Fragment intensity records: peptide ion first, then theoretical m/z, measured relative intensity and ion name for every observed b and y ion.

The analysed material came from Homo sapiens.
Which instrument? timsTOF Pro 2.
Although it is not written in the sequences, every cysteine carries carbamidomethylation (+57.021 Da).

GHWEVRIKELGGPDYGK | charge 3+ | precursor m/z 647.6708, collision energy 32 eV
367.198   61% "y3", 381.167   29% "b3", 383.193   83% "b6 2+", 532.275   88% "y10 2+", 568.304   76% "b9 2+", 579.277   54% "y5", 609.278   56% "b5", 624.846   41% "b10 2+",
666.867   28% "y12 2+", 681.867   41% "b12 2+", 693.320   6% "y7", 716.401   83% "y13 2+", 780.923   100% "y14 2+", 787.907   56% "b14 2+", 806.404   48% "y8", 869.439   91% "b15 2+",
873.962   74% "y15 2+", 878.463   20% "b7", 935.447   42% "y9", 1135.601   33% "b9", 1176.626   43% "y11"

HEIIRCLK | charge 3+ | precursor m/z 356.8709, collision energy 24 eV
267.109   67% "b2", 325.193   99% "b5 2+", 380.193   58% "b3", 401.752   86% "y6 2+", 405.208   54% "b6 2+", 420.228   57% "y3", 461.750   100% "b7 2+", 493.277   30% "b4",
576.329   49% "y4", 689.413   27% "y5"

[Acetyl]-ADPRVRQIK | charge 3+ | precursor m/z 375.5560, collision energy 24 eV
322.216   19% "y5 2+", 369.206   24% "b6 2+", 400.267   24% "y6 2+", 433.236   32% "b7 2+", 448.793   100% "y7 2+", 489.778   33% "b8 2+", 506.307   20% "y8 2+", 544.357   14% "y4",
643.425   22% "y5", 737.405   11% "b6"

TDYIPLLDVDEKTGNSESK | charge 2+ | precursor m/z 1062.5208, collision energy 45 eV
380.145   50% "b3", 493.229   65% "b4", 703.366   93% "b6", 722.332   45% "y7", 816.450   51% "b7", 931.477   65% "b8", 979.469   78% "y9", 1094.496   100% "y10",
1145.573   73% "b10", 1193.564   47% "y11", 1421.675   22% "y13", 1631.812   67% "y15"

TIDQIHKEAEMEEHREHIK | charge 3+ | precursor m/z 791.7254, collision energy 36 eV
410.233   64% "y6 2+", 474.754   70% "y7 2+", 526.298   68% "y4", 604.796   49% "y9 2+", 648.816   89% "b11 2+", 704.836   86% "y11 2+", 708.367   81% "b6", 713.338   82% "b12 2+",
769.357   100% "y12 2+", 833.404   82% "y13 2+", 836.462   34% "b7", 901.934   63% "y14 2+", 924.439   43% "b15 2+", 958.476   59% "y15 2+", 1022.505   59% "y16 2+", 1057.490   68% "b17 2+",
1077.544   39% "y8", 1080.019   63% "y17 2+", 1208.584   31% "y9", 1408.664   13% "y11"

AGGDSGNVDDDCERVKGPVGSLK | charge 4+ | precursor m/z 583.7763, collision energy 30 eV
260.197   57% "y2", 388.146   40% "b5", 393.248   66% "y8 2+", 404.250   32% "y4", 503.319   5% "y5", 520.832   51% "y10 2+", 559.211   45% "b7", 585.354   42% "y11 2+",
600.372   49% "y6", 657.393   43% "y7", 658.279   13% "b8", 665.369   58% "y12 2+", 722.882   57% "y13 2+", 773.306   59% "b9", 780.396   43% "y14 2+", 785.488   42% "y8",
837.909   63% "y15 2+", 884.556   22% "y9", 887.444   100% "y16 2+", 944.465   48% "y17 2+", 972.976   46% "y18 2+"

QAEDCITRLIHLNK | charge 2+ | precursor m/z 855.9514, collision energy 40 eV
261.156   49% "y2", 374.240   100% "y3", 444.173   45% "b4", 511.299   72% "y4", 604.203   96% "b5", 737.467   32% "y6", 893.568   47% "y7", 974.436   69% "b8",
994.616   90% "y8", 1200.604   26% "b10", 1267.730   12% "y10", 1337.663   40% "b11", 1450.747   42% "b12"

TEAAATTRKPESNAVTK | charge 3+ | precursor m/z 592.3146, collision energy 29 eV
231.098   43% "b2", 302.135   41% "b3", 373.172   59% "b4", 565.320   41% "y10 2+", 615.844   60% "y11 2+", 666.367   93% "y12 2+", 701.886   100% "y13 2+", 737.405   66% "y14 2+",
764.392   74% "b15 2+", 772.923   76% "y15 2+", 802.405   53% "b8"

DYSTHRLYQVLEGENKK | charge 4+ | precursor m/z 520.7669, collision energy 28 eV
275.208   21% "y2", 288.161   31% "y5 2+", 389.251   28% "y3", 437.214   38% "b7 2+", 518.293   35% "y4", 518.746   34% "b8 2+", 522.788   76% "y9 2+", 575.315   30% "y5",
582.775   100% "b9 2+", 632.309   28% "b10 2+", 660.862   39% "y11 2+", 688.852   3% "b11 2+", 704.357   71% "y6", 738.912   19% "y12 2+", 753.373   39% "b12 2+", 760.337   15% "b6",
807.442   18% "y13 2+", 817.441   27% "y7", 916.510   19% "y8", 1036.485   21% "b8", 1164.543   14% "b9"

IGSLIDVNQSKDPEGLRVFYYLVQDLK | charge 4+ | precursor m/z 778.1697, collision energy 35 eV
258.145   28% "b3", 260.197   47% "y2", 358.221   68% "y6 2+", 371.229   100% "b4", 375.224   33% "y3", 484.313   58% "b5", 503.282   50% "y4", 599.340   52% "b6",
602.351   43% "y5", 635.836   44% "b12 2+", 698.408   29% "b7", 715.435   35% "y6", 777.394   84% "b15 2+", 778.945   60% "y12 2+", 807.456   39% "y13 2+", 871.977   45% "y14 2+",
878.498   23% "y7", 911.987   55% "b17 2+", 920.504   74% "y15 2+", 940.510   6% "b9", 978.017   60% "y16 2+", 1027.542   27% "b10", 1041.562   26% "y8", 1042.065   38% "y17 2+",
1085.581   63% "y18 2+", 1116.587   55% "b20 2+", 1149.610   35% "y19 2+", 1198.118   34% "b21 2+", 1206.632   79% "y20 2+", 1254.660   42% "b22 2+", 1256.166   53% "y21 2+", 1270.664   11% "b12",
1287.698   18% "y10", 1304.194   44% "b23 2+", 1313.679   58% "y22 2+", 1370.221   21% "y23 2+", 1425.737   42% "b25 2+", 1426.763   36% "y24 2+"

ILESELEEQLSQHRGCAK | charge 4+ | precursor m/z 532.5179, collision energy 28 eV
435.202   62% "y4", 443.250   26% "b4", 472.230   79% "y8 2+", 528.772   60% "y9 2+", 572.293   100% "b5", 591.303   55% "y5", 592.801   63% "y10 2+", 657.323   71% "y11 2+",
721.844   76% "y12 2+", 778.386   75% "y13 2+", 814.419   47% "b7", 842.907   66% "y14 2+", 886.423   79% "y15 2+", 943.453   30% "y8", 943.462   37% "b8", 1056.537   75% "y9",
1071.520   44% "b9"

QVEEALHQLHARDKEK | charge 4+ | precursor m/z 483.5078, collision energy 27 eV
276.155   73% "y2", 338.193   71% "y5 2+", 404.250   93% "y3", 498.783   29% "y8 2+", 519.277   64% "y4", 562.812   51% "y9 2+", 593.304   73% "b10 2+", 631.342   79% "y10 2+",
675.378   34% "y5", 687.884   68% "y11 2+", 706.873   100% "b12 2+", 723.402   88% "y12 2+", 746.416   86% "y6", 787.924   67% "y13 2+", 852.445   64% "y14 2+", 883.474   39% "y7",
996.559   6% "y8"

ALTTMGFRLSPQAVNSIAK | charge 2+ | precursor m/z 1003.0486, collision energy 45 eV
418.266   100% "y4", 518.264   61% "b5", 532.309   71% "y5", 575.286   57% "b6", 631.377   51% "y6", 702.414   97% "y7", 878.455   18% "b8", 927.526   71% "y9",
991.539   60% "b9", 1014.558   38% "y10", 1078.571   63% "b10", 1374.720   53% "b13", 1487.833   38% "y14", 1587.831   47% "b15"

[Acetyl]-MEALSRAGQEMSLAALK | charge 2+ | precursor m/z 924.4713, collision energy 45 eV
331.234   84% "y3", 374.138   67% "b3", 402.271   89% "y4", 515.355   44% "y5", 574.254   56% "b5", 858.414   58% "b8", 862.470   92% "y8", 986.472   23% "b9",
990.529   32% "y9", 1047.550   100% "y10", 1333.588   41% "b12", 1517.709   49% "b14"